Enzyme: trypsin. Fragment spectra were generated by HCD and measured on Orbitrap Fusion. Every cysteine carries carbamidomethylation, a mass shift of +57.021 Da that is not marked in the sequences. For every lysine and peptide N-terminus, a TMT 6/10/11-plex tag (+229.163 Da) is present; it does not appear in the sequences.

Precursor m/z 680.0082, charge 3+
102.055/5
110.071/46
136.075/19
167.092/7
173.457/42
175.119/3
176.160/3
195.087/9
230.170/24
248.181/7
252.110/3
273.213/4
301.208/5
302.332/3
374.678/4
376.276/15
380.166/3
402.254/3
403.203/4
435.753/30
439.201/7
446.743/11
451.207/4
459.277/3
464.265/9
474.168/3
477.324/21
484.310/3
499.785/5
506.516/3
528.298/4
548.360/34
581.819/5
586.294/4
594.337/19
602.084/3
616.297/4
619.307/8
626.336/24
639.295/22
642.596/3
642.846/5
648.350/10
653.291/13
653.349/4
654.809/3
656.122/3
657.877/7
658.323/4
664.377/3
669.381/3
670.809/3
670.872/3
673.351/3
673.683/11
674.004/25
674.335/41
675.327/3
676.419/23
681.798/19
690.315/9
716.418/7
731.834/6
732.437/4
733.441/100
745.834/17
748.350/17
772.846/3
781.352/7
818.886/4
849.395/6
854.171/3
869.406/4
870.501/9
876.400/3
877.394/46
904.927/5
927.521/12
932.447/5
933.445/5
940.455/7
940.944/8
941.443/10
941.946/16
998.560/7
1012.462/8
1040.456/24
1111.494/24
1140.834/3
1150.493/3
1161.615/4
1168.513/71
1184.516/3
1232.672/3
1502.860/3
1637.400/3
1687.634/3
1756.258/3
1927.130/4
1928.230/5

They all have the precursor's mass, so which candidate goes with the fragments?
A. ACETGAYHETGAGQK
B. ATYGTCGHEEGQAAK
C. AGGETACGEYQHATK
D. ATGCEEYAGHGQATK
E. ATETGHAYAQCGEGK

Select D (ATGCEEYAGHGQATK).

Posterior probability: 0.99
Marked peaks: 102.055 -> immonium E, 110.071 -> immonium H, 136.075 -> immonium Y, 167.092 -> int GH-CO, 195.087 -> int GH, 230.170 -> tag ion, 252.110 -> int GHG, 273.213 -> a1, 301.208 -> b1, 376.276 -> y1, 380.166 -> int GHGQ, 402.254 -> b2, 435.753 -> y6^2+, 459.277 -> b3, 464.265 -> y7^2+, 477.324 -> y2, 499.785 -> y8^2+, 548.360 -> y3, 619.307 -> b4, 653.291 -> b10^2+, 674.004 -> p-H2O^3+, 674.335 -> p-NH3^3+, 676.419 -> y4, 681.798 -> b11^2+, 716.418 -> y5-NH3, 733.441 -> y5, 745.834 -> b12^2+, 748.350 -> b5, 781.352 -> b13^2+, 818.886 -> y13^2+, 849.395 -> a6, 869.406 -> y14^2+, 870.501 -> y6, 877.394 -> b6, 927.521 -> y7, 998.560 -> y8, 1012.462 -> a7, 1040.456 -> b7, 1111.494 -> b8, 1161.615 -> y9, 1168.513 -> b9